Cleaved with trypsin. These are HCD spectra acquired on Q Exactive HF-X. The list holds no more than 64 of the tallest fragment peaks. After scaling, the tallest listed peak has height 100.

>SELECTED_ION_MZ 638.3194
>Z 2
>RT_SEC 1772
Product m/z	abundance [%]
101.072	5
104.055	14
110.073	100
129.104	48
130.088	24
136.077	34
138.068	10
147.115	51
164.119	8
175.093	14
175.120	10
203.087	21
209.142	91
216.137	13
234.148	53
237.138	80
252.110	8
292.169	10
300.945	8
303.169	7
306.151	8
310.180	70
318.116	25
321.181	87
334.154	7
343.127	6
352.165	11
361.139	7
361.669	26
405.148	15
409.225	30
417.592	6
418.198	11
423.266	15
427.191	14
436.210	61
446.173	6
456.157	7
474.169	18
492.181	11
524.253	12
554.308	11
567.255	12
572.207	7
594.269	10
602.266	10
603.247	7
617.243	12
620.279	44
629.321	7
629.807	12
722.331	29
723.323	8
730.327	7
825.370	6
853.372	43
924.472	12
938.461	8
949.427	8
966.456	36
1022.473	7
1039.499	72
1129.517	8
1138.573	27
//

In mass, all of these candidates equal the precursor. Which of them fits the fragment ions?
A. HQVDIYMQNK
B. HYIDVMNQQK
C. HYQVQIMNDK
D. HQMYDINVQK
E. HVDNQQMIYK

E. b and y ions matched: 3 for A, 3 for B, 3 for C, 3 for D and 16 for E.

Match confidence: near certain
Labelled peaks: {"y1": 147.115, "y2": 310.180, "y3": 423.266, "y4": 554.308, "y7": 924.472, "y8": 1039.499, "y9": 1138.573, "b2": 237.138, "b3": 352.165, "b5": 594.269, "b6": 722.331, "b6++": 361.669, "b7": 853.372, "b7++": 427.191, "b8": 966.456, "b9": 1129.517, "y1-H2O": 129.104, "y1-NH3": 130.088, "y2-H2O": 292.169, "y8-NH3": 1022.473, "b3-H2O": 334.154, "b8-NH3": 949.427, "a2": 209.142, "a8": 938.461, "prec-NH3++": 629.807, "imm. Q": 101.072, "imm. M": 104.055, "imm. H": 110.073, "imm. Y": 136.077}